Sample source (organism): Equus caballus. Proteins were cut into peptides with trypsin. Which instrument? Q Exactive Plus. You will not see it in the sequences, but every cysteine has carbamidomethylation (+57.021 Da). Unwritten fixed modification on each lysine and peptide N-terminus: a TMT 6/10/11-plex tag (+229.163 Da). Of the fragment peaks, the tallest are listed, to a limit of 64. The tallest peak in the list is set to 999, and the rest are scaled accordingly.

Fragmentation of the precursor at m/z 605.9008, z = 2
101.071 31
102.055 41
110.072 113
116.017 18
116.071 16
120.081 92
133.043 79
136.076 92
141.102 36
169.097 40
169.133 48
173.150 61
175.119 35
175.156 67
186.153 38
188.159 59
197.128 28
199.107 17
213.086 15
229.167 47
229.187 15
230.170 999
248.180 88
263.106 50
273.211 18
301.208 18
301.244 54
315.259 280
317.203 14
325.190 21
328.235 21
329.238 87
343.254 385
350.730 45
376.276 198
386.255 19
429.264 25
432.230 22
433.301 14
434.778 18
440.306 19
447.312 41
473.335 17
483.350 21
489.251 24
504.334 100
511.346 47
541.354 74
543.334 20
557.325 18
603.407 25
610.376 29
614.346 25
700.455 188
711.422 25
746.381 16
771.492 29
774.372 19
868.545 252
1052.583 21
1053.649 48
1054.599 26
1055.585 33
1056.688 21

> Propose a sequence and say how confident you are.
LPAPVQK
ID confidence: 99%

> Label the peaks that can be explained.
y1 = 376.276 | y2 = 504.334 | y3 = 603.407 | y4 = 700.455 | y4++ = 350.730 | y5 = 771.492 | y5++ = 386.255 | y6 = 868.545 | y6++ = 434.778 | b1 = 343.254 | b2 = 440.306 | b3 = 511.346 | a1 = 315.259 | a3 = 483.350 | imm(Q) = 101.071 | intact tag = 230.170

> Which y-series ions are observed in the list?
y1, y2, y3, y4, y5 and y6.

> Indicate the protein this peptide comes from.
Ig-like domain-containing protein (H9GZT5), residues 303 to 309 (shared; other genes: 1).

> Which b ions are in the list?
b1, b2 and b3.

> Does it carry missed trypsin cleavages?
There are none.